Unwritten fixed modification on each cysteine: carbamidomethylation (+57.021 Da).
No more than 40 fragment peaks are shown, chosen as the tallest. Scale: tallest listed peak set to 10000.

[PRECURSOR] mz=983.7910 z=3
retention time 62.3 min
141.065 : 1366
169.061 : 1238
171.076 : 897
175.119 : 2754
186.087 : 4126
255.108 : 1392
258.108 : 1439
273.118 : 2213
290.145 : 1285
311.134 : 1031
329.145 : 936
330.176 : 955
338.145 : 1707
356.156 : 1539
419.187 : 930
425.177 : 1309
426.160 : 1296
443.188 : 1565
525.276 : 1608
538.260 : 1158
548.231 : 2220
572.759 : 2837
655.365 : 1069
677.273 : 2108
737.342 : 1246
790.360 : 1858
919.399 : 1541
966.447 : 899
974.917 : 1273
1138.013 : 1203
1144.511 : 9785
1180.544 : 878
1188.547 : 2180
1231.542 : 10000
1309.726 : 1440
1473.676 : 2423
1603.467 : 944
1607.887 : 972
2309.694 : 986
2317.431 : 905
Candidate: ANSTSITSQETENLK(gg)SPQELEEEDR
Certainty: 99%
Mods: a diglycine remnant of ubiquitin on K15
Chemical formula: C118H193N35O53
Share of listed intensity explained: 73%
Bond coverage: 14 of 24
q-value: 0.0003
Order not fixed by the main ion series: A1-N2, T4-I6, S8-L14, P17-Q18
Assignments: {"y1 +R": 175.119, "y2 +D": 290.145, "y3 +E": 419.187, "y4 +E": 548.231, "y5 +E": 677.273, "y6 +L": 790.360, "y7 +E": 919.399, "y9 +PQ": 1144.511, "y9 2+": 572.759, "y10 +S": 1231.542, "y11 +K(gg)": 1473.676, "y11 2+": 737.342, "y18 2+": 1138.013, "y19 2+ +T": 1188.547, "b2 +AN": 186.087, "b3 +S": 273.118, "b2-NH3": 169.061, "b3-H2O": 255.108, "b4-H2O": 356.156, "b5-H2O": 443.188, "int(QE)": 258.108, "int(K(gg)S)": 330.176}

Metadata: Sampled organism(s): Phaffia rhodozyma. Conditions of this sample: strain: CBS 6938; material: cells; time: 12 h culture; extract: K-ε-GG ubiquitin remnant peptide enrichment. Proteolysis was carried out with trypsin. Spectra were acquired by HCD fragmentation; the instrument was Q Exactive HF-X.